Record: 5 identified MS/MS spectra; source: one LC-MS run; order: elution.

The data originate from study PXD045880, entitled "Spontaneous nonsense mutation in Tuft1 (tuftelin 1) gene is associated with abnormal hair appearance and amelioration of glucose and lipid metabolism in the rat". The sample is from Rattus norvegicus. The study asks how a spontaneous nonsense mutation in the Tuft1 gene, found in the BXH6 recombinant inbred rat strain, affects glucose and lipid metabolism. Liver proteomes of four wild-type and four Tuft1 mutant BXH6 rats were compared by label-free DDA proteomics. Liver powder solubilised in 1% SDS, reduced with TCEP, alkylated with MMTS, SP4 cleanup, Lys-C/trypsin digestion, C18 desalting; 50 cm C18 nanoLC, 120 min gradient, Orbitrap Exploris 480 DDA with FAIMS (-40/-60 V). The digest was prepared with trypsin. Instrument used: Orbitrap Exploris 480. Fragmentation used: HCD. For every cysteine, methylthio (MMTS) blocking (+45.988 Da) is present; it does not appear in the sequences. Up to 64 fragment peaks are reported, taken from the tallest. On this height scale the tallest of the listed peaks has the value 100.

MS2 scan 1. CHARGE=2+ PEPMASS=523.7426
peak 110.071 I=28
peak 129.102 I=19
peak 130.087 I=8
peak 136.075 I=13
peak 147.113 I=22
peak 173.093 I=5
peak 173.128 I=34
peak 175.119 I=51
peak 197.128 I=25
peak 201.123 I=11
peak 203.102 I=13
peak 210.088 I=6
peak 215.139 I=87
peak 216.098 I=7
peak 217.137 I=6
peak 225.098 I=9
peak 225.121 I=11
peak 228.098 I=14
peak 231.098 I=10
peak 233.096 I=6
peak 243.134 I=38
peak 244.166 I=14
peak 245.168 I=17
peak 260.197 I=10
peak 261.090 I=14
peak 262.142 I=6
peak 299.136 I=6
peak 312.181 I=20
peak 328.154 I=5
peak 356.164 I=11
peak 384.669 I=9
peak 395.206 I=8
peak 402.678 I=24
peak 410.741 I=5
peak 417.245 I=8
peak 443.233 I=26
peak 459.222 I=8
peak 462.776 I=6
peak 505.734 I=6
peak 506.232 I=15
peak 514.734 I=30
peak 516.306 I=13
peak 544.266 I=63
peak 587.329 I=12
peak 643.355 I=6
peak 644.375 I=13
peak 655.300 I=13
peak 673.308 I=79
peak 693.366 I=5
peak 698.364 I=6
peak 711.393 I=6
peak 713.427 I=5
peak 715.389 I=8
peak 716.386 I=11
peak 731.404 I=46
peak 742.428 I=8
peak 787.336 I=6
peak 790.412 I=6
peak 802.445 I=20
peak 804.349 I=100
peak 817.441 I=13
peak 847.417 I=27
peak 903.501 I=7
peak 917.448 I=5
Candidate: ELMETMHR (99%)
Modifications: none
Calculated monoisotopic mass: 1045.4685 Da
Order not shown by the fragments: T5-M6
Peak annotations: {"175.119": "y1", "312.181": "y2", "544.266": "y4", "673.308": "y5", "804.349": "y6", "402.678": "y6^2+", "459.222": "y7^2+", "243.134": "b2", "655.300": "y5-18", "328.154": "y5-18^2+", "225.121": "b2-18", "356.164": "b3-18", "215.139": "a2", "514.734": "precursor-18^2+", "203.102": "internal ET-28", "231.098": "internal ET", "233.096": "internal TM", "261.090": "internal ME", "110.071": "imm. H"}

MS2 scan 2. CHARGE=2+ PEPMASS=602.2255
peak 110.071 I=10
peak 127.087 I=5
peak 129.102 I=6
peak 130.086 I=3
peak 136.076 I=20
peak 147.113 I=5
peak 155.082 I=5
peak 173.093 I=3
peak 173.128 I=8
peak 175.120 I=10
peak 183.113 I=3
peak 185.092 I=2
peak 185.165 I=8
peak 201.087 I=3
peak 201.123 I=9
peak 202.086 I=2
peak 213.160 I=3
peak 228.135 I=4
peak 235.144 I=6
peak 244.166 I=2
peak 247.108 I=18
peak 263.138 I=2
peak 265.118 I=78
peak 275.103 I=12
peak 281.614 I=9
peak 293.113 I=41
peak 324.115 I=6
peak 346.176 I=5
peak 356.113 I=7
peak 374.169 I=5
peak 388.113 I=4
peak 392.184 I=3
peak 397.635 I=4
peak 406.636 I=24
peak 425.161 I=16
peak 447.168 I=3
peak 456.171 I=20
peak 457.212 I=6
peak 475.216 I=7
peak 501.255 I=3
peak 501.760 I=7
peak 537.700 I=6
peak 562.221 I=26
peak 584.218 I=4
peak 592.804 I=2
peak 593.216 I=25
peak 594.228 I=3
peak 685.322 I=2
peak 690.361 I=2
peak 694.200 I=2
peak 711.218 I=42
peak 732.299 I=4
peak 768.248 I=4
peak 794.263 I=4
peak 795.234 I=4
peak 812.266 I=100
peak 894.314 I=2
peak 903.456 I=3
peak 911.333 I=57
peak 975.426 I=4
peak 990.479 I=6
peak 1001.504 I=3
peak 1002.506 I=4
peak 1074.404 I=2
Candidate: EYVTCHTCR (99%)
Modifications: only the fixed ones
Calculated monoisotopic mass: 1202.4341 Da
Protein match: Eukaryotic translation initiation factor 2 subunit 2 (Eif2s2, A6KI11)
Residues: 277-285
Order not shown by the fragments: none
Peak annotations: {"175.120": "y1", "324.115": "y2", "425.161": "y3", "562.221": "y4", "281.614": "y4^2+", "711.218": "y5", "356.113": "y5^2+", "812.266": "y6", "406.636": "y6^2+", "911.333": "y7", "456.171": "y7^2+", "1074.404": "y8", "537.700": "y8^2+", "293.113": "b2", "392.184": "b3", "794.263": "y6-18", "795.234": "y6-17", "397.635": "y6-18^2+", "894.314": "y7-17", "447.168": "y7-18^2+", "275.103": "b2-18", "374.169": "b3-18", "475.216": "b4-18", "265.118": "a2", "593.216": "precursor-18^2+", "173.128": "internal VT-28", "183.113": "internal VT-18", "201.123": "internal VT", "235.144": "internal YV-28", "263.138": "internal YV", "388.113": "internal TCH", "110.071": "imm. H", "136.076": "imm. Y"}

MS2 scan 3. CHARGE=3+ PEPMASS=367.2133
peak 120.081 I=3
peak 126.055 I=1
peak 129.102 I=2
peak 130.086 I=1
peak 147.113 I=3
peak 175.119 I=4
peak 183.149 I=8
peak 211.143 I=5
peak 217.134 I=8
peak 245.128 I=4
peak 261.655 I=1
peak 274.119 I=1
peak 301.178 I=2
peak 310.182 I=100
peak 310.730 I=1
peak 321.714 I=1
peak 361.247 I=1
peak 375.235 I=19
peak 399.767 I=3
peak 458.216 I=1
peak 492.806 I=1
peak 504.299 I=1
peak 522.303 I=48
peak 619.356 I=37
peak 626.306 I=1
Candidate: DWRPAITIK (90%)
Modifications: none
Calculated monoisotopic mass: 1098.6186 Da
Protein match: SUMO-conjugating enzyme UBC9 (Ube2i, P63281)
Residues: 102-110
Order not shown by the fragments: P4-A5, T7-I8
Peak annotations: {"147.113": "y1", "361.247": "y3", "321.714": "y6^2+", "399.767": "y7^2+", "492.806": "y8^2+", "458.216": "b3", "626.306": "b5", "129.102": "y1-18", "130.086": "y1-17", "274.119": "a2"}

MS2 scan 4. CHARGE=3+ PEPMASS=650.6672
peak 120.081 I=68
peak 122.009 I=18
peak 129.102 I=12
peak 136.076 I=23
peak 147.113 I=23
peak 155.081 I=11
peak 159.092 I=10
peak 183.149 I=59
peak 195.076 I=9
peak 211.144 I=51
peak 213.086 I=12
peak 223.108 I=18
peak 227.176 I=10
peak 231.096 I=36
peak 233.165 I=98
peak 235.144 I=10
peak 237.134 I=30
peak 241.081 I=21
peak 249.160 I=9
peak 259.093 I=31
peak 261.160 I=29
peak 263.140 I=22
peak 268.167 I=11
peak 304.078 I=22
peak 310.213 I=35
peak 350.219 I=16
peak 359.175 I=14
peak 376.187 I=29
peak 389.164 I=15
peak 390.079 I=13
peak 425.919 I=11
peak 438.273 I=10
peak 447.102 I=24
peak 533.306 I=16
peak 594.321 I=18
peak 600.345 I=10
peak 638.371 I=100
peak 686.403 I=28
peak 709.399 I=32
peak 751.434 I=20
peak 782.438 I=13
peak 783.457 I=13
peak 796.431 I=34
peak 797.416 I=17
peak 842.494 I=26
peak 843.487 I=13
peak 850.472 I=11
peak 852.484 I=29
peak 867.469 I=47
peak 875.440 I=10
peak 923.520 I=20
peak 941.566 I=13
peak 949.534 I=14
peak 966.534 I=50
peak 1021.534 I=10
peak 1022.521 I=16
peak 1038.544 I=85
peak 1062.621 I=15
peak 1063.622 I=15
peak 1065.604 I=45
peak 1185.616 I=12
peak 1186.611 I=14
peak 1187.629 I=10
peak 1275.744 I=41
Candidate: EECGPLPIVVASPHGALSK (90%)
Modifications: only the fixed ones
Calculated monoisotopic mass: 1948.9751 Da
Protein match: Small ribosomal subunit protein uS5m (Mrps5, D3ZYT2)
Residues: 377-395
Order not shown by the fragments: C3-L6, P7-I8, P13-S18
Peak annotations: {"147.113": "y1", "709.399": "y7", "796.431": "y8", "867.469": "y9", "966.534": "y10", "1065.604": "y11", "533.306": "y11^2+", "1275.744": "y13", "638.371": "y13^2+", "259.093": "b2", "129.102": "y1-18", "686.403": "y14-17^2+", "241.081": "b2-18", "390.079": "b3-18", "447.102": "b4-18", "231.096": "a2", "268.167": "internal GPL", "304.078": "internal CGP", "310.213": "internal PIV"}
Apparently also in the isolation window: LFDATLTQYVK (2+), giving b2 261.160, b3 376.187, y6 751.434, y7 852.484, y8 923.520, y9 1038.544, y10 1185.616

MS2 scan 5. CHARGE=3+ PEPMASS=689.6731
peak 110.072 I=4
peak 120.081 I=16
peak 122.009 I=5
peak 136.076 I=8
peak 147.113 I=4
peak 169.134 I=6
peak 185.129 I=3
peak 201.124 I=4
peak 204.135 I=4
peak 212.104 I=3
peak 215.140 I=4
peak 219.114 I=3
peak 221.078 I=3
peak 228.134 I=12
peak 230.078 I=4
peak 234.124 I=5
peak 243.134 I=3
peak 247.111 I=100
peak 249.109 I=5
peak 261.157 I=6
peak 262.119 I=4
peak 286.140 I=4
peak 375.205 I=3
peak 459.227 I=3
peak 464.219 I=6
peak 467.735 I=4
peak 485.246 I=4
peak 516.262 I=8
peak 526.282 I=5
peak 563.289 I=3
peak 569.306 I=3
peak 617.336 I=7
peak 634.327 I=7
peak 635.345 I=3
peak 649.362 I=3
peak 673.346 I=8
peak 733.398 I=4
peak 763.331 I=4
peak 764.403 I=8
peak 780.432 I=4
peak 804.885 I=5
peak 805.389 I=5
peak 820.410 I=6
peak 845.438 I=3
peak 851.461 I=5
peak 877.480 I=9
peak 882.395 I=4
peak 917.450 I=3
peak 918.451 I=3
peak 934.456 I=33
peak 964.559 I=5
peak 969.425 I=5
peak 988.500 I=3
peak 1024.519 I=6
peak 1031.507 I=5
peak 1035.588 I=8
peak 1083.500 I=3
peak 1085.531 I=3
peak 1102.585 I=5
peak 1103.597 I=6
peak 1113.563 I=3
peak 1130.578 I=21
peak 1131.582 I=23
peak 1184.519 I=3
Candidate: GAVVGIDLGTTNSCVAVMEGK (90%)
Modifications: only the fixed ones
Calculated monoisotopic mass: 2065.9846 Da
Protein match: Stress-70 protein, mitochondrial (Hspa9, P48721)
Residues: 53-73
Order not shown by the fragments: G1-V3, V4-T10, T11-N12, M18-E19
Peak annotations: {"147.113": "y1", "204.135": "y2", "464.219": "y4", "563.289": "y5", "634.327": "y6", "733.398": "y7", "882.395": "y8", "969.425": "y9", "1184.519": "y11", "228.134": "b3"}